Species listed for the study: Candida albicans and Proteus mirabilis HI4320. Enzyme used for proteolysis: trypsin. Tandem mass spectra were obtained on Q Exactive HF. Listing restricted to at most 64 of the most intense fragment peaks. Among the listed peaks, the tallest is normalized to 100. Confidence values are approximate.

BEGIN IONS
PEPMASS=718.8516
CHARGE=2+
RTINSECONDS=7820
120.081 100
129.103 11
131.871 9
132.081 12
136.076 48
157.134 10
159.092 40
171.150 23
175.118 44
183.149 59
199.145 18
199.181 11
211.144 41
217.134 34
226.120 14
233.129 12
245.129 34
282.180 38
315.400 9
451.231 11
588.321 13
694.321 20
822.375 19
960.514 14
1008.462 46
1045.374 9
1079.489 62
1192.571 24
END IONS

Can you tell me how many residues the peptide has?
11 residues.

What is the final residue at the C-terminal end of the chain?
Arginine (R).

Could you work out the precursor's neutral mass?
The expression (m/z − 1.00728) × 2 evaluates to 1435.689 Da.

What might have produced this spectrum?
FPLAWQNEFER
Conf.: 0.99

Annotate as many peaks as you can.
* 120.08 = imm F
* 1079.49 = y8
* 183.15 = internal-PL-CO
* 1008.46 = y7
* 175.12 = y1
* 211.14 = internal-PL
* 159.09 = imm W
* 282.18 = internal-PLA
* 245.13 = b2
* 217.13 = a2
* 1192.57 = y9
* 694.32 = y5
* 822.38 = y6
* 451.23 = y3

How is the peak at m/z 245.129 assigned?
m/z 245.129 is labelled b2, which refers to the first 2 residues (FP), charge 1+.

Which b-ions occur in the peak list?
b2.

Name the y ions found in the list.
y1, y3, y5, y6, y7, y8 and y9.

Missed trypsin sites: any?
No site was missed.